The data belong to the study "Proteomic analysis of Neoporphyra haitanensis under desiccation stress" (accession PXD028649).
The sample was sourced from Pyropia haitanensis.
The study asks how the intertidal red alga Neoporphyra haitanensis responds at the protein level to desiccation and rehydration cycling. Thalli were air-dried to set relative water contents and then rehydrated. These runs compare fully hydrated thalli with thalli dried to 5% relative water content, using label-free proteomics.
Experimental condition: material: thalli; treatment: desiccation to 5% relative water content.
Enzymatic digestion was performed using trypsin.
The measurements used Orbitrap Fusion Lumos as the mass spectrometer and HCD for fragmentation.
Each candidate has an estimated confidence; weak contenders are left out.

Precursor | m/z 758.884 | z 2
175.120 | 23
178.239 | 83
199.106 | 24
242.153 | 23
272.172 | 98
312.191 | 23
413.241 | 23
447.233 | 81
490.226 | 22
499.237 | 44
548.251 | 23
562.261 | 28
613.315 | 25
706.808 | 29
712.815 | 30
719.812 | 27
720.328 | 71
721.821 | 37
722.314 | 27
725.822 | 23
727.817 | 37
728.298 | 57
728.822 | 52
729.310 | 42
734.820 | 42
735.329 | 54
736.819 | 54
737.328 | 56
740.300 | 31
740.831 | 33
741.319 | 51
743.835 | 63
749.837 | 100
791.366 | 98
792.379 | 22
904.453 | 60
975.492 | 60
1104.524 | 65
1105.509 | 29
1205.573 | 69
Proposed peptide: TPITEAIASADSQGR, probability 99%
Chemical formula: C62H105N19O25
Calculated monoisotopic mass: 1515.7529 Da
Intensity explained: 35%
Bond coverage: 10 of 14
Precursor neutral mass: 1515.753 Da
Order not shown by the fragments: T1-P2, S9-A10, S12-G14
Assignments:
y1 175.120
y4 447.233
y5 562.261
y7 720.328
y8 791.366
y9 904.453
y10 975.492
y11 1104.524
y12 1205.573
b2 199.106
b3 312.191
b4 413.241
b6 613.315